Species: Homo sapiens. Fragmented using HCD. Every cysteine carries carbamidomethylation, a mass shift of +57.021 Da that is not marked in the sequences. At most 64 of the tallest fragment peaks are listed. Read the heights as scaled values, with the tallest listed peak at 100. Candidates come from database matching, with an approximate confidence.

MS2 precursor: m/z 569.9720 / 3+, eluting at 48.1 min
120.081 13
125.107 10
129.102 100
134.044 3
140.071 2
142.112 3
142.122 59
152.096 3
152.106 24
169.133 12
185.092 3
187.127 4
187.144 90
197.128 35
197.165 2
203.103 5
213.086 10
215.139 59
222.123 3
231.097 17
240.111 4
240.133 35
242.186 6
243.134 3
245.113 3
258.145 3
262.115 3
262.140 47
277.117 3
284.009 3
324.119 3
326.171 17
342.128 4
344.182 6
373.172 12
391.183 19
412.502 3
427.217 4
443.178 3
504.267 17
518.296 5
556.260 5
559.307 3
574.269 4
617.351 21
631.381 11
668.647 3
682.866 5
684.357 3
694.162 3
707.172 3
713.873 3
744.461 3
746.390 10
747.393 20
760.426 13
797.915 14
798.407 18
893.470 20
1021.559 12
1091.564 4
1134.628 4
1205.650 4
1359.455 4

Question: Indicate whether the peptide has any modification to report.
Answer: No, there is none to report.

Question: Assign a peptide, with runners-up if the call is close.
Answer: LTETELKFELLEKD
Estimated probability: 0.99

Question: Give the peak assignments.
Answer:
120.081 → imm F
134.044 → y1
187.144 → a2
197.128 → b2-H2O
203.103 → internal-TE-CO
213.086 → internal-TE-H2O
215.139 → b2
231.097 → internal-TE
240.133 → internal-EK-H2O
242.186 → internal-LK
243.134 → internal-EL
245.113 → y2-NH3
258.145 → internal-EK
262.140 → y2
277.117 → internal-FE
326.171 → b3-H2O
344.182 → b3
373.172 → y3-H2O
391.183 → y3
427.217 → b4-H2O
504.267 → y4
518.296 → internal-ELKF
556.260 → b5-H2O
559.307 → y9-NH3++
574.269 → b5
617.351 → y5
682.866 → y11++
746.390 → y6
747.393 → y12++
797.915 → y13++
893.470 → y7
1021.559 → y8
1091.564 → b9
1134.628 → y9

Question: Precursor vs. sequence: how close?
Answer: Error -2.1 ppm vs. calculated m/z 569.9732.

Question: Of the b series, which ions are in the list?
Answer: b2, b3, b5 and b9.